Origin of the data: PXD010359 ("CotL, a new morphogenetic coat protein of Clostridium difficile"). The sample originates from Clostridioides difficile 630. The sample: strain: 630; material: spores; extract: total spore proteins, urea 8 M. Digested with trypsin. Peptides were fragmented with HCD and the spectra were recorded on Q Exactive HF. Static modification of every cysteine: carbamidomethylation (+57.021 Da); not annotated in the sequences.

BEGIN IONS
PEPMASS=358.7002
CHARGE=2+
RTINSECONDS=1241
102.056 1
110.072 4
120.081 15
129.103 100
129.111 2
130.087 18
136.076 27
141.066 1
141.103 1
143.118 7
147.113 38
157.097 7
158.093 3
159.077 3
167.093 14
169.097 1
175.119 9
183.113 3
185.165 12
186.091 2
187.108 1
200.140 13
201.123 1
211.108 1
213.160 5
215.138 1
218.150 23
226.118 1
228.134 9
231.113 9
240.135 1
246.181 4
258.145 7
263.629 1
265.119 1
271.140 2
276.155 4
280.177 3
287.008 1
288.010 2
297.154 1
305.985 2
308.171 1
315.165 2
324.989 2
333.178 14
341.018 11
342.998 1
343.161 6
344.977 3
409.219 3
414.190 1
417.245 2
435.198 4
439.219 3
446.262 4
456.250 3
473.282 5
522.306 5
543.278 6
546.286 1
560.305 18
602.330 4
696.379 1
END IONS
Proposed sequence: GVNIDAK
Confidence: fairly high
PTMs: none | Formula: C30H53N9O11 | Calculated mass: 715.3865 Da | Matched intensity: 56% | Backbone bonds with an ion: 5 of 6 | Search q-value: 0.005 | Protein match: Ferrous iron transport protein B (feoB2, Q180B7) | Location: 120-126 | Taxon: Clostridioides difficile | Neutral mass: 715.386 Da
Peaks accounted for: 129.10 a2 | 147.11 y1 | 218.15 y2 | 560.31 y5 | 130.09 y1-NH3 | 333.18 y3 | 200.14 y2-H2O | 228.13 internal NI | 157.10 b2 | 543.28 y5-NH3 | 343.16 internal NID | 446.26 y4 | 315.17 y3-H2O | 271.14 b3 | 201.12 y2-NH3